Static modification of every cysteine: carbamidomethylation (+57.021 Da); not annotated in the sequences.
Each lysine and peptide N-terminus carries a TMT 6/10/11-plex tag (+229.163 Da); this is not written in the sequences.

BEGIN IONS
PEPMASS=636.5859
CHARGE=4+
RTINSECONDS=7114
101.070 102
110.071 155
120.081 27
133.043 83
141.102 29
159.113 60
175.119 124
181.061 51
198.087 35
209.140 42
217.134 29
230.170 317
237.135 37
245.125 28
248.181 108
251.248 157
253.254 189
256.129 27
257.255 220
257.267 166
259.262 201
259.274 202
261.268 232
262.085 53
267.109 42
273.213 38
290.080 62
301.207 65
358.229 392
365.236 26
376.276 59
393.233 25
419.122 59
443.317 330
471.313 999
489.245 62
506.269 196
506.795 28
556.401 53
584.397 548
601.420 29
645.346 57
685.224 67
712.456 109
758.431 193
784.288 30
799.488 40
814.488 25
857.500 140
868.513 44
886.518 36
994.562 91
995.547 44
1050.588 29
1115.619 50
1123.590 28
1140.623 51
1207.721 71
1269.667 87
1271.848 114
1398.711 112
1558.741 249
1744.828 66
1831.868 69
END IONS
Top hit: AGILQSSVCEEEHVLRPFSR - high, 99%
Modified residues: only the fixed ones | Elemental formula: C107[13C]4H180N31[15N]O34S | Bond coverage: 13 of 19 | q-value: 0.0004 | Protein: Vitellogenin domain-containing protein (MGAL_10B076141, A0A8B6HLJ4) | Position in protein: 240-259 | Observed mass: 2542.314 Da | Order taken from the database: E12-R16, P17-S19
What each peak is:
- imm Q, 101.070
- imm H, 110.071
- imm F, 120.081
- imm C(cam), 133.043
- y1, 175.119
- internal-HV-28, 209.140
- tag ion, 230.170
- internal-HV, 237.135
- y2-17, 245.125
- internal-CE-28, 262.085
- internal-EH, 267.109
- a1, 273.213
- internal-CE, 290.080
- b1, 301.207
- b2, 358.229
- internal-CEE, 419.122
- a3, 443.317
- b3, 471.313
- y4-17, 489.245
- y4, 506.269
- a4, 556.401
- b4, 584.397
- y5-17, 645.346
- b5, 712.456
- y6-17, 758.431
- b6, 799.488
- y7-17, 857.500
- b7-18, 868.513
- b7, 886.518
- y8-17, 994.562
- y9-17, 1123.590
- y9, 1140.623
- y10, 1269.667
- y11, 1398.711
- y12, 1558.741
- y14, 1744.828
- y15, 1831.868

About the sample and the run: Sample source (organism): Mytilus galloprovincialis. Recorded for this sample: material: oocytes; multiplexed conditions: seawater control, DMSO 1.5 M, ethylene glycol 1.5 M, each cryoprotectant with flash freezing or monitored slow freezing; fraction: 8. Enzyme used for proteolysis: trypsin. What were the spectra measured on? LTQ Orbitrap Elite.